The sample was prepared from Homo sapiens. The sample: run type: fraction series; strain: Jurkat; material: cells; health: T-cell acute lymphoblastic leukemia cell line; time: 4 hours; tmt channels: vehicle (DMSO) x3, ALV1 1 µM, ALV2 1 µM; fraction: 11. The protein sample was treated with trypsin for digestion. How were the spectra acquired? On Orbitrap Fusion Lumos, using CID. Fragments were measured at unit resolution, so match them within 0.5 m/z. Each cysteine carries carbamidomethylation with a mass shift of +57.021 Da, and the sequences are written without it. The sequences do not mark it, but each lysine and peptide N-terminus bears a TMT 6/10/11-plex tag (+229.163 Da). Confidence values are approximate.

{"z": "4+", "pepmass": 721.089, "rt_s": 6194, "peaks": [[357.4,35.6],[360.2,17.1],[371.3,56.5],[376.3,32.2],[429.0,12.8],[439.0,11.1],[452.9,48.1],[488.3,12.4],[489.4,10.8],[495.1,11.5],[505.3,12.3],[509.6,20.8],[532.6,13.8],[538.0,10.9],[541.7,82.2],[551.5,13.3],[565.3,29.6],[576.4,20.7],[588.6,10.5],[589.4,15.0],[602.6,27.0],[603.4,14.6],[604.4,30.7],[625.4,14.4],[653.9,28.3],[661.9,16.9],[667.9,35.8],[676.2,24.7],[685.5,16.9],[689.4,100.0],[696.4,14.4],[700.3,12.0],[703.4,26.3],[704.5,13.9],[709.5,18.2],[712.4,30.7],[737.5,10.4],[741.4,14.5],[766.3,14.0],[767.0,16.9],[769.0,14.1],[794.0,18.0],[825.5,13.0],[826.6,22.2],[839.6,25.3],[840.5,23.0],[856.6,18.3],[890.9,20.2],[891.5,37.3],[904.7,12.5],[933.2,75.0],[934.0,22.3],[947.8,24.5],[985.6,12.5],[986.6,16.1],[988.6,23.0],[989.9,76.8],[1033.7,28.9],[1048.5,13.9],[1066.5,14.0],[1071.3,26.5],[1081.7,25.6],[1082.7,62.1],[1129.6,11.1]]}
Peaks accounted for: 360.2 y3, 488.3 y4, 625.4 y5, 696.4 y6, 825.5 y7, 988.6 y8, 766.3 y13++, 933.2 y16++, 989.9 y17++, 1071.3 y18++, 604.4 b3, 741.4 b4, 371.3 b4++, 452.9 b5++, 509.6 b6++, 538.0 b7++, 602.6 b8++, 769.0 b11++, 826.6 b12++, 890.9 b13++, 947.8 b14++, 576.4 a3, 904.7 y15++ or b5
Candidate: TCLHYLGEFGEDQ(+0.98)IYEAHQQGR (high)
PTMs: deamidation on Q13
Formula: C123[13C]4H186N33[15N]O41S
Theoretical neutral mass: 2880.3340 Da
Matched intensity: 38%
Cleavages seen: 16 of 21
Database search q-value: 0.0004
Protein match: Marginal zone B- and B1-cell-specific protein (MZB1, Q8WU39)
Measured neutral mass: 2880.327 Da
Order taken from the database: T1-L3, G10-E11, Q20-R22